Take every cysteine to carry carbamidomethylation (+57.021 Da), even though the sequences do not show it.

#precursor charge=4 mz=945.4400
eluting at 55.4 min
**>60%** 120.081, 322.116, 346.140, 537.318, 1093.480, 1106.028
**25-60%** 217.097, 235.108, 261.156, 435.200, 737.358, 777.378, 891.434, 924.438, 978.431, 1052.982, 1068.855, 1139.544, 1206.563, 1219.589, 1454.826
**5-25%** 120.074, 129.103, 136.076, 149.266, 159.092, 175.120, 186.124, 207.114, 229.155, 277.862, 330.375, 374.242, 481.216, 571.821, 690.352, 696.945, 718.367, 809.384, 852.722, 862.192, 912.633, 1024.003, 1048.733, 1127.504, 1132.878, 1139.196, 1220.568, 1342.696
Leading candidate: FSEPDPSHTLEERVVHWYFSQLDSNSSNDINK with an M+1 precursor - 0.70 / FSEPDPSHTLEERVVHWYFSQ[Deamidated]LDSNSSNDINK - 0.20
The 1 Da shift has two readings: isotope or deamidation.
Protein match: SPARC-related modular calcium-binding protein 1 (SMOC1, Q9H4F8)
Annotated peaks under the best match: 120.081 = imm. F | 129.103 = y1-H2O+ | 136.076 = imm. Y | 159.092 = imm. W | 207.114 = a2+ | 217.097 = b2-H2O+ | 235.108 = b2+ | 261.156 = y2+ | 346.140 = b3-H2O+ | 374.242 = y3+ | 481.216 = y9-NH3++ | 690.352 = y6+ | 737.358 = b18+++ | 777.378 = y7+ | 891.434 = y8+ | 978.431 = y9+ | 1024.003 = b17++ | 1093.480 = y10+ | 1206.563 = y11+

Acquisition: The sample under study is from Homo sapiens. Enzyme used for proteolysis: trypsin. The fragments were produced by HCD.